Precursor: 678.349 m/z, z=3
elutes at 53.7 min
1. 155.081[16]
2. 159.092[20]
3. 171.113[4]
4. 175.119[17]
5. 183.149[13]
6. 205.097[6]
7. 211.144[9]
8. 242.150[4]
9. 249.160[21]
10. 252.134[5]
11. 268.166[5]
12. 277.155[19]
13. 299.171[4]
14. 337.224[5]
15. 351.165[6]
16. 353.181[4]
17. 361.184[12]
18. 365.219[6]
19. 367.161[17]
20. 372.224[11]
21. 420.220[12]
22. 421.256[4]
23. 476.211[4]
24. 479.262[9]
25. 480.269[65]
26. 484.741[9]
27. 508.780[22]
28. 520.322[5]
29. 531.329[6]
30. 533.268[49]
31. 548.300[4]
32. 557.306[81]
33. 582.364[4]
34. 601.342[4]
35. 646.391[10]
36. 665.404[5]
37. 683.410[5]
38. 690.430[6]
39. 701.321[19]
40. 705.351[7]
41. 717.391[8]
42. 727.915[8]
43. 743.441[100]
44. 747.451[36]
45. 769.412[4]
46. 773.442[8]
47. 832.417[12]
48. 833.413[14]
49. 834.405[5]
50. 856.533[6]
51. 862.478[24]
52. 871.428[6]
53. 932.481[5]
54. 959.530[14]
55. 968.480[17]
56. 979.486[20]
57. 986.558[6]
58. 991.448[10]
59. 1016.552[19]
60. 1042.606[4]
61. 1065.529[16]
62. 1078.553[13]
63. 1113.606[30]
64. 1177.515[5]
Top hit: FGSDAQKEQWLPLLTSGR (fairly high)
Modifications: none
Elemental formula: C91H141N25O28
Calculated monoisotopic mass: 2032.0378 Da
Backbone bonds with an ion: 7 of 17
Protein: Acyl-CoA dehydrogenase (FRAAL3160, Q0RL01)
Location: 102-119
Protein's organism: Frankia alni
Measured neutral mass: 2032.025 Da
Order taken from the database: F1-G2, S3-Q9, T15-G17
Matched peaks: y1+ at 175.12; y4+ at 420.22; y6+ at 646.39; y7+ at 743.44; y7++ at 372.22; y8+ at 856.53; y9+ at 1042.61; b2+ at 205.10; b9+ at 991.45; immonium W at 159.09

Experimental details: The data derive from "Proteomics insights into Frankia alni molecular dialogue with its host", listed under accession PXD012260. Species: Frankia alni ACN14a. Recorded for this sample: strain: ACN14a. The digest was prepared with trypsin. Acquired on Q Exactive.